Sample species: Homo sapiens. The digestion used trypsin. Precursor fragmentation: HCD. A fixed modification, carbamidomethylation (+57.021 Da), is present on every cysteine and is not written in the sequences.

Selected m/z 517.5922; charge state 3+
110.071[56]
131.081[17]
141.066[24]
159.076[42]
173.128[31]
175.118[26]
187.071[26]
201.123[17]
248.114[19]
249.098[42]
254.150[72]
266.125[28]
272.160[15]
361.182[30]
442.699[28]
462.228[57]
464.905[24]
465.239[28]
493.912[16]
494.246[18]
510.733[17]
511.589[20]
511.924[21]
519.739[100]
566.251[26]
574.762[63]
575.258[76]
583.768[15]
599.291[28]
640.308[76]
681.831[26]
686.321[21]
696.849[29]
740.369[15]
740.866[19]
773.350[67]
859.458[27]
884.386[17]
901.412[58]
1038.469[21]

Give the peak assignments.
m/z 175.118: y1
m/z 361.182: y3
m/z 462.228: y4
m/z 599.291: y5
m/z 686.321: y6
m/z 773.350: y7
m/z 901.412: y8
m/z 1038.469: y9
m/z 519.739: y9++
m/z 583.768: y10++
m/z 640.308: y11++
m/z 696.849: y12++
m/z 464.905: y12+++
m/z 740.369: y13++
m/z 493.912: y13+++
m/z 159.076: b2
m/z 272.160: b3
m/z 884.386: y8-NH3
m/z 442.699: y8-NH3++
m/z 510.733: y9-H2O++
m/z 574.762: y10-H2O++
m/z 575.258: y10-NH3++
m/z 141.066: b2-H2O
m/z 254.150: b3-H2O
m/z 131.081: a2
m/z 511.589: precursor-H2O+++
m/z 173.128: int SL-CO
m/z 187.071: int GE
m/z 201.123: int SL
m/z 266.125: int QH
m/z 110.071: Imm-H
m/z 465.239: y12+++ iso1
m/z 494.246: y13+++ iso1
m/z 511.924: precursor-H2O+++ iso1
m/z 740.866: y13++ iso1

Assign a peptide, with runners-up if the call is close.
ASLLQHQSSHTGER
Certainty: firm